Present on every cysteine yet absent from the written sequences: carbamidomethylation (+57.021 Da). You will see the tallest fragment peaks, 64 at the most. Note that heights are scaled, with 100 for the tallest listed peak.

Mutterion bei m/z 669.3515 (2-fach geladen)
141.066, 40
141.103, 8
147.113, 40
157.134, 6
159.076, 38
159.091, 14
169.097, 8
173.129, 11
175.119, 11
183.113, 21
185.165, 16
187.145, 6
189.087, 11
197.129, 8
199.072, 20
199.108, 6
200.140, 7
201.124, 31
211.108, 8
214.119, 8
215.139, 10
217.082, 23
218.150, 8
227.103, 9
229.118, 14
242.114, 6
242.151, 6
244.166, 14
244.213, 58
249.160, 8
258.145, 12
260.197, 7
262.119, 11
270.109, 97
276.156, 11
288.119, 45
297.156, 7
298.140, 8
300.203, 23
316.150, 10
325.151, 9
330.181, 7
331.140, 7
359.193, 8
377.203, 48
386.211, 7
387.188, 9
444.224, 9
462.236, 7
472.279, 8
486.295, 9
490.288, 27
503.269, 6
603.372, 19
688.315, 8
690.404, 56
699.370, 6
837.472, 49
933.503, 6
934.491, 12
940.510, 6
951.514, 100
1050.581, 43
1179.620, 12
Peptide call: ASEVNFSLLTEK (confident, 99%)
Modifications: none
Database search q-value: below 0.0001
Protein's organism: Entamoeba histolytica
Neutral mass: 1336.688 Da
Ions assigned:
141.066 → b2-H2O
147.113 → y1
159.076 → b2
173.129 → SL-CO internal
183.113 → SL-H2O internal
187.145 → LT-CO internal
189.087 → SE-CO internal
197.129 → LT-H2O internal
199.072 → SE-H2O internal
201.124 → SL internal
211.108 → EV-H2O internal
214.119 → VN internal
215.139 → LT internal
217.082 → SE internal
229.118 → EV internal
258.145 → y2-H2O
262.119 → NF internal
270.109 → b3-H2O
276.156 → y2
288.119 → b3
298.140 → SEV-H2O internal
316.150 → SEV internal
359.193 → y3-H2O
377.203 → y3
387.188 → b4
462.236 → NFSL internal
472.279 → y4-H2O
490.288 → y4
603.372 → y5
690.404 → y6
837.472 → y7
933.503 → y8-H2O
934.491 → y8-NH3
951.514 → y8
1050.581 → y9
1179.620 → y10

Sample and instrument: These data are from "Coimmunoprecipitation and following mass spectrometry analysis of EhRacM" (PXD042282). Material from Entamoeba histolytica HM-1:IMSS was analysed. Sample conditions: strain: HM-1:IMSS; material: trophozoites; genotype: HA-EhRacM overexpression; treatment: DSP crosslinking; medium: BIS medium; extract: anti-HA co-immunoprecipitation eluate. The enzyme used for digestion was trypsin. Spectrometer: Orbitrap Fusion Lumos.